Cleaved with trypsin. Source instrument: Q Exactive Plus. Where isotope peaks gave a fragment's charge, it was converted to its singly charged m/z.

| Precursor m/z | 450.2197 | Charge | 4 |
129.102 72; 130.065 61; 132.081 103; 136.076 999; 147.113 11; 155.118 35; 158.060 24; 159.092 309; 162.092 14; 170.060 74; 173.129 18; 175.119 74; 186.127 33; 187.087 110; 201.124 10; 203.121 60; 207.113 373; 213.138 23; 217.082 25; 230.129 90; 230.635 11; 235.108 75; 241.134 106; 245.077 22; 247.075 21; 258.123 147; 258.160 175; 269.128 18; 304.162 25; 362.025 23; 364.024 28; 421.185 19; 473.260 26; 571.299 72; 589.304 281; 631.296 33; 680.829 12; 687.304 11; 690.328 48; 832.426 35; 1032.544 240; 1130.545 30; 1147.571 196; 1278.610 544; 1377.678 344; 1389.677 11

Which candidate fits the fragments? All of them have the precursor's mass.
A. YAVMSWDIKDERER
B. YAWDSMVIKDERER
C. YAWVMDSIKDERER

C
Count the b and y ions that match: 7 for A, 9 for B and 12 for C.

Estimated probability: 99%
Labelled peaks:
- 175.119: y1
- 304.162: y2
- 230.635: y3^2
- 589.304: y4
- 832.426: y6
- 473.260: y7^2
- 1032.544: y8
- 1147.571: y9
- 1278.610: y10
- 1377.678: y11
- 235.108: b2
- 421.185: b3
- 571.299: y4-18
- 687.304: y5-17
- 1130.545: y9-17
- 631.296: y10-17^2
- 680.829: y11-17^2
- 207.113: a2
- 173.129: internal-SI-28
- 201.124: internal-SI
- 217.082: internal-DE-28
- 230.129: internal-AW-28
- 245.077: internal-DE
- 247.075: internal-MD
- 258.123: internal-AW
- 136.076: imm(Y)
- 159.092: imm(W)